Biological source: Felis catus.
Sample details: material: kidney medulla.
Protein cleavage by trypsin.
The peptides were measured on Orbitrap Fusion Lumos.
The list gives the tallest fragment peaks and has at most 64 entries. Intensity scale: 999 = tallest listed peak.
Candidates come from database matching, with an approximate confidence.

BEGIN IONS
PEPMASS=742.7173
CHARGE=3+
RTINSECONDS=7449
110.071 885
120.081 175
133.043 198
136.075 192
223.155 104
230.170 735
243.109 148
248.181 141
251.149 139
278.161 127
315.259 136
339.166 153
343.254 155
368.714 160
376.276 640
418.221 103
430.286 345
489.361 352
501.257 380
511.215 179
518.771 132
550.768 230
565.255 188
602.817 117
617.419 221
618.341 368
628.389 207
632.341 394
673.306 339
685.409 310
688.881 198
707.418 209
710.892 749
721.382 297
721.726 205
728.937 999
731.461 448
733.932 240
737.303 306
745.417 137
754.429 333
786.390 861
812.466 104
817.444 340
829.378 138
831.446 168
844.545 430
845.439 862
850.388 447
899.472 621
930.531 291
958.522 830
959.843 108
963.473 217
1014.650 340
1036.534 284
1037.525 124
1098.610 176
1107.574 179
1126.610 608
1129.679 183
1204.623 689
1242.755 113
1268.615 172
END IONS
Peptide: [TMT6plex]-ISPTGC[Carbamidomethyl]LPAHLLGDM[Oxidation]WGR (secure)
Mods: a TMT 6/10/11-plex tag on the N-terminus, carbamidomethylation on C6 and oxidation on M15; Precursor mass error: +0.6 ppm; Bond coverage: 12 of 17; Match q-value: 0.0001; Order not fixed by the main ion series: P3-T4, P8-A9, G13-D14, W16-R18
Peak annotations: 418.221 = y_3 | 565.255 = y_4 | 737.303 = y_6 | 850.388 = y_7 | 963.473 = y_8 | 550.768 = y_9^2+ | 1268.615 = y_11 | 343.254 = b_1 | 430.286 = b_2 | 628.389 = b_4 | 685.409 = b_5 | 845.439 = b_6 | 958.522 = b_7 | 1126.610 = b_9 | 632.341 = b_10^2+ | 688.881 = b_11^2+ | 745.417 = b_12^2+ | 831.446 = b_14^2+ | 501.257 = y_4-CH4SO | 673.306 = y_6-CH4SO | 786.390 = y_7-CH4SO | 899.472 = y_8-CH4SO | 1036.534 = y_9-CH4SO | 518.771 = y_9-CH4SO^2+ | 1107.574 = y_10-CH4SO | 1204.623 = y_11-CH4SO | 315.259 = a_1 | 817.444 = a_6 | 930.531 = a_7 | 1098.610 = a_9 | 721.382 = precursor-CH4SO^3+ | 110.071 = imm H | 133.043 = imm C(cam) | 230.170 = tag ion